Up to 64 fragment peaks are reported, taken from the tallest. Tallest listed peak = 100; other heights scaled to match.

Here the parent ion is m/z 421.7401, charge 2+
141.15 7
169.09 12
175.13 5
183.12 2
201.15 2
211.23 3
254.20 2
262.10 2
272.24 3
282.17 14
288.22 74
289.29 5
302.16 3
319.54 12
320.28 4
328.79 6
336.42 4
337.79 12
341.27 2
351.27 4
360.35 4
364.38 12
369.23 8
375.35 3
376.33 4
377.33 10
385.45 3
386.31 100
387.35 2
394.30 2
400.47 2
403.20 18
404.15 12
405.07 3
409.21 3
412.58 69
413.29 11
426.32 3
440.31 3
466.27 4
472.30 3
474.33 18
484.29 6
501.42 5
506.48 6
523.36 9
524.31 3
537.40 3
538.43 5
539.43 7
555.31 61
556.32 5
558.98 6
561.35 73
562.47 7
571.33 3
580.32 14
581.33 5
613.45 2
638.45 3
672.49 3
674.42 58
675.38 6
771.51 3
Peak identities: 141.15 (a2) | 169.09 (b2) | 175.13 (y1) | 254.20 (a3) | 282.17 (b3) | 288.22 (y2) | 337.79 (y6^2) | 341.27 (a4) | 351.27 (b4-H2O) | 369.23 (b4) | 377.33 (y7-H2O^2) | 386.31 (y7^2) | 403.20 (y3) | 412.58 (precursor-H2O^2) | 440.31 (b5) | 474.33 (y4) | 555.31 (b6) | 556.32 (b6 13C) | 561.35 (y5) | 562.47 (y5 13C) | 674.42 (y6) | 675.38 (y6 13C) | 771.51 (y7)
Candidate peptides:
- APLSADLR (confident)
Molecular formula: C36H63N11O12
Monoisotopic mass: 841.4658 Da
Bond coverage: 7 of 7
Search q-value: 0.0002
Measured neutral mass: 841.466 Da
Residues the ladder does not order: none

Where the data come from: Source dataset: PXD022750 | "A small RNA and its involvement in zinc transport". The biological material was derived from Haloferax volcanii. Recorded for this sample: strain: H66; genotype: wild type; material: cells; extract: cytosolic fraction; medium: Hv-Ca medium with uracil; time: exponential phase (OD650 0.6-0.74). Proteolysis was carried out with trypsin. The fragmentation method was CID, and the measurements were made on LTQ Orbitrap Velos. Fragment masses are of low resolution, good to about 0.5 m/z.